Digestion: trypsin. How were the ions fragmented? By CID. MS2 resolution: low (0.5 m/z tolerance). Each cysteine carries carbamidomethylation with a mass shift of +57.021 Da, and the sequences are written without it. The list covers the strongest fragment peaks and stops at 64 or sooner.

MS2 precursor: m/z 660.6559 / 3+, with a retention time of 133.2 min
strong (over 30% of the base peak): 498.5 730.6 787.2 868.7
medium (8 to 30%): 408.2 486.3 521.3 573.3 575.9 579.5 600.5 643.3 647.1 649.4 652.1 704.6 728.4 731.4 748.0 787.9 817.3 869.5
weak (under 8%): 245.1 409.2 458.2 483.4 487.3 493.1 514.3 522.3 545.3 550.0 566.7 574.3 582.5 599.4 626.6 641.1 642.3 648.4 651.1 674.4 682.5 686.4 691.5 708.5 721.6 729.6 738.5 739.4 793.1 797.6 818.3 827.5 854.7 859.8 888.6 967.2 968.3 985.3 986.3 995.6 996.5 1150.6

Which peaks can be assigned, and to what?
498.5 -> y9++, 787.2 -> b14-H2O++, 486.3 -> y4, 704.6 -> y13++, 647.1 -> y12++, 573.3 -> b4, 817.3 -> b6, 748.0 -> b13++, 728.4 -> y6, 985.3 -> b8, 245.1 -> a2, 995.6 -> y9, 797.6 -> y14++, 599.4 -> y5, 854.7 -> y15++, 818.3 -> b6 13C, 996.5 -> y9 13C, 827.5 -> y7, 691.5 -> b12++, 487.3 -> y4 13C, 986.3 -> b8 13C, 574.3 -> b4 13C

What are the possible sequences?
[+42.0106]-TENWDEPAPAVELPEIK (very strong, 99%)

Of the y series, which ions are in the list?
y4, y5, y6, y7, y9, y12, y13, y14 and y15.

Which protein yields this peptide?
Small ribosomal subunit protein uS7 domain-containing protein (A0A8W8KT73), residues 44 to 60 (not unique: other genes encoding it, 7).

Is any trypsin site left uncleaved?
The peptide contains none.

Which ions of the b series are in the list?
b4, b6, b8, b12 and b13.